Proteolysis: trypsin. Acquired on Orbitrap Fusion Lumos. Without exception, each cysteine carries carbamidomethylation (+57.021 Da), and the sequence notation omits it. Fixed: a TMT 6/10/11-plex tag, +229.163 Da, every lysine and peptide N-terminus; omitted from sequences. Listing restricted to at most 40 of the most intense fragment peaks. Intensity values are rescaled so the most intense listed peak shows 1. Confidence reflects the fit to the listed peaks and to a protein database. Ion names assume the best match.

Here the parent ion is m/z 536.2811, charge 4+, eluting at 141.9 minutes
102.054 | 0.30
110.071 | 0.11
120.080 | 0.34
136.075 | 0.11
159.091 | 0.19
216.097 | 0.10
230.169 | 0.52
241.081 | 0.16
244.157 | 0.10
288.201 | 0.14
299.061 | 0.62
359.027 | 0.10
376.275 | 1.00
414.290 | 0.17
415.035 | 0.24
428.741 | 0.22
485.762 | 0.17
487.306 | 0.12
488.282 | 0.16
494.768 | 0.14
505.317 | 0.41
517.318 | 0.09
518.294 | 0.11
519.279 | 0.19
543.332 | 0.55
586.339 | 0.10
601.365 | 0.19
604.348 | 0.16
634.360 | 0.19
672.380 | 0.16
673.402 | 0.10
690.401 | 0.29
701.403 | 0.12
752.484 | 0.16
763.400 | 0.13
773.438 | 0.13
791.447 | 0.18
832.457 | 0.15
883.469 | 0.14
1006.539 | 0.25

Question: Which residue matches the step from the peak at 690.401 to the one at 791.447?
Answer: The gap comes to 101.046. The residue that fits is threonine (T), residue mass 101.048.

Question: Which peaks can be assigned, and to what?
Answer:
m/z 376.275: y1 +K
m/z 505.317: y2 +E
m/z 634.360: y3 +E
m/z 763.400: y4 +E
m/z 414.290: b2 +IA
m/z 543.332: b3 +E
m/z 690.401: b4 +F
m/z 791.447: b5 +T
m/z 1006.539: b7 +TN
m/z 487.306: y2-H2O
m/z 244.157: y2-H2O++
m/z 773.438: b5-H2O
m/z 216.097: int TN
m/z 102.054: immonium E
m/z 120.080: immonium F
m/z 230.169: whole tag

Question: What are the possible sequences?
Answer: {"IAEFTTNLMEEEEK": "99%"}